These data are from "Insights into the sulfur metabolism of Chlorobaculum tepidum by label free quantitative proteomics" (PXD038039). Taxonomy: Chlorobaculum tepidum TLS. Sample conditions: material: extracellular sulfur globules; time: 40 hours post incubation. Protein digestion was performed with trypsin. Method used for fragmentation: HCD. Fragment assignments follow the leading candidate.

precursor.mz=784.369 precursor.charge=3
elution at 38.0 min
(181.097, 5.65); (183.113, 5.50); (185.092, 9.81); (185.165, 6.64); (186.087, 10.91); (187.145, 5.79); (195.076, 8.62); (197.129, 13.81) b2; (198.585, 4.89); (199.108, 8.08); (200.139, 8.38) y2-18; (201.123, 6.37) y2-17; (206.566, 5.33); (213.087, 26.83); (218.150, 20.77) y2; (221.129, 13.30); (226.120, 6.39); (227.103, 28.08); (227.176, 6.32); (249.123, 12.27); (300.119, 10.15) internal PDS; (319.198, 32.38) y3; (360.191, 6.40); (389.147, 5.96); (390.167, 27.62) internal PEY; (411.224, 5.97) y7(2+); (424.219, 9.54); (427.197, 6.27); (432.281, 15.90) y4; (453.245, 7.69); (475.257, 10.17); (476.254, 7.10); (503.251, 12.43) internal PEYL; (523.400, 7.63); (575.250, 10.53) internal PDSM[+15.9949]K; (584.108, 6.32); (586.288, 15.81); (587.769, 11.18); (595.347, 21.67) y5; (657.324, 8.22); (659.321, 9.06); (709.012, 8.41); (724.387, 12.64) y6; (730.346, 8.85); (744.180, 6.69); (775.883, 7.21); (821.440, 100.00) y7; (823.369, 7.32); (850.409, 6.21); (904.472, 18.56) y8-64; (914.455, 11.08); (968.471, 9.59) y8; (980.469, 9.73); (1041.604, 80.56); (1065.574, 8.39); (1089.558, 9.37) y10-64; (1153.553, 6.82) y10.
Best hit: VPDSM[+15.9949]KFTFEGQM[+15.9949]PEYLTAK
Probability correct: 0.90
Modifications: oxidation on M5 and oxidation on M13 | Formula: C105H159N23O34S2 | Calculated monoisotopic mass: 2350.0861 Da | Measured neutral mass: 2350.085 Da | Order taken from the database: V1-P2, D3-E10, G11-Q12, A19-K20